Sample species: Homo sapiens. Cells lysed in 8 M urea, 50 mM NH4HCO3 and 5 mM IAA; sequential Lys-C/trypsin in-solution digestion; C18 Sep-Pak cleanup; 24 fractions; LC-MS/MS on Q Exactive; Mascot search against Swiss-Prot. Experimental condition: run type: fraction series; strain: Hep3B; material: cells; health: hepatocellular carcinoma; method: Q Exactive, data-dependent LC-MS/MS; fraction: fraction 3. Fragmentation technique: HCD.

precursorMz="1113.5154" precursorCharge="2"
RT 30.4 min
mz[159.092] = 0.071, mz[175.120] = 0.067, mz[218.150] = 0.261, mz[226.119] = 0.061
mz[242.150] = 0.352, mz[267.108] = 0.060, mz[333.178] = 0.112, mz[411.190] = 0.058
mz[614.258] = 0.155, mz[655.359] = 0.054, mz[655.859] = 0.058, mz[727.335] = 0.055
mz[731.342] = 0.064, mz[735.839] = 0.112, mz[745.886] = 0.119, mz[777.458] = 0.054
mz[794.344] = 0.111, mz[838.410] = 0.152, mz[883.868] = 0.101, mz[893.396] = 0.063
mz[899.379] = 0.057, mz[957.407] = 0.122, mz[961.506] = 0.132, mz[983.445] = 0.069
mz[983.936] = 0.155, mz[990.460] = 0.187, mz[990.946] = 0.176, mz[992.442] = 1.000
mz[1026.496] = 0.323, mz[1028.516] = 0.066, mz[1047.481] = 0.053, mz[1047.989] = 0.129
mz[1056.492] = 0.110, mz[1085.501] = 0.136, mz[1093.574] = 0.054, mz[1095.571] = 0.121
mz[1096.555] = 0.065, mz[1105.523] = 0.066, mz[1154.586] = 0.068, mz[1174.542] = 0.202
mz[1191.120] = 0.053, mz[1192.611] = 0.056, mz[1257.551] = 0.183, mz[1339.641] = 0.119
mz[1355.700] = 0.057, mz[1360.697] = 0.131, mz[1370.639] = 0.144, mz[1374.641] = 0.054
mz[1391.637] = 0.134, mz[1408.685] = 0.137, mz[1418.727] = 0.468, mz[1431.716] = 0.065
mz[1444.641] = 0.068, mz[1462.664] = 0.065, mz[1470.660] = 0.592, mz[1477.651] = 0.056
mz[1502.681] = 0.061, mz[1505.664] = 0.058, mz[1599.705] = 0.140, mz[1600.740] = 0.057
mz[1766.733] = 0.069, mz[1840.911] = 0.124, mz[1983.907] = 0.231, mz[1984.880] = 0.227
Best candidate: LQPTWNDLGDKYNSMEDAK with an M+1 precursor - probable, 90%
PTMs: none
Calculated monoisotopic mass: 2224.0106 Da
Backbone bonds with an ion: 11 of 18
Protein match: Thioredoxin domain-containing protein 5 (TXNDC5, Q8NBS9)
Species: Homo sapiens
Ions assigned:
159.092  imm(W)
218.150  y2
242.150  b2
333.178  y3
614.258  PTWND internal
794.344  y7
893.396  y15²⁺
957.407  y8
983.445  y17-H2O²⁺
983.936  y17-NH3²⁺
992.442  y17²⁺
1047.481  y18-H2O²⁺
1047.989  y18-H2O²⁺+i
1056.492  y18²⁺
1085.501  y9
1257.551  y11
1370.639  y12
1431.716  b12
1599.705  y14
1983.907  y17